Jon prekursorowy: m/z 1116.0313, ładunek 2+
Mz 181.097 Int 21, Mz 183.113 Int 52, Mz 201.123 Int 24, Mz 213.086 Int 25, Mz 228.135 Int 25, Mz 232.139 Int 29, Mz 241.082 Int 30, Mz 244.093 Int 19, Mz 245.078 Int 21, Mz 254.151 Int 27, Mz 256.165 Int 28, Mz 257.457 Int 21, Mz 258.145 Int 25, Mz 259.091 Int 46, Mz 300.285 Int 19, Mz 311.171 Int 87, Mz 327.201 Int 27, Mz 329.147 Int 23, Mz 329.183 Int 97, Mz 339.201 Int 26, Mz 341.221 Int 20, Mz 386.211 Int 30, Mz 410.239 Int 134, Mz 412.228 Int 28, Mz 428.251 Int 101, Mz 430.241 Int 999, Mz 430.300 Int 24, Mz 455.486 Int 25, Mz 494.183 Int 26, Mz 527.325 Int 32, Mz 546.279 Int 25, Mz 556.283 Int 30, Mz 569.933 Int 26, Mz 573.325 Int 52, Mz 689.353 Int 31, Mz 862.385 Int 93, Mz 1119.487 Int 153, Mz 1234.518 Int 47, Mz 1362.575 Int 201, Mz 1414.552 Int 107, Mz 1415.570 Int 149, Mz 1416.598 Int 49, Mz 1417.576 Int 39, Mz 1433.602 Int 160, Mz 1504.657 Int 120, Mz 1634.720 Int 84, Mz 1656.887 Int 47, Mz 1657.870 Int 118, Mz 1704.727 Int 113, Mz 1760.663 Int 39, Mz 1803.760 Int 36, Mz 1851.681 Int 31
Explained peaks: 430.241 y4, 1362.575 y13, 1433.602 y14, 1119.487 y10, 410.239 b5-H2O, 1504.657 y15, 1704.727 y17, 428.251 b5, 862.385 y8, 183.113 internal VT-H2O, 1416.598 y14-NH3, 1234.518 y11, 527.325 b6, 232.139 y2, 256.165 b3, 412.228 y4-H2O, 339.201 b4-H2O, 213.086 internal DP, 201.123 internal VT, 329.147 internal EAAG, 245.078 internal DE, 244.093 internal GAD
Potential peptides:
1) GVVTAVAEAAGADEQSTEDPTGR, confident
Modified residues: none
Chemical formula: C90H147N27O39
Error: +5.9 ppm
Cleavages seen: 11 of 22
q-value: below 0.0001
Protein: DM10 domain-containing protein (LMXM_27_0870, E9AYY9)
Location: 71-93

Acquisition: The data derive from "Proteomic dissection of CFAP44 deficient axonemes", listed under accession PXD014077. Biological source: Leishmania mexicana MHOM/GT/2001/U1103. Sample conditions: strain: MHOM/GT/2001/U1103 Cas9 T7; material: flagellar skeletons (axonemes) of promastigotes; genotype: parental (Cas9 T7); extract: detergent- and salt-insoluble flagellar skeleton fraction. The digestion used trypsin. The spectra come from Q Exactive, and fragmentation was by HCD.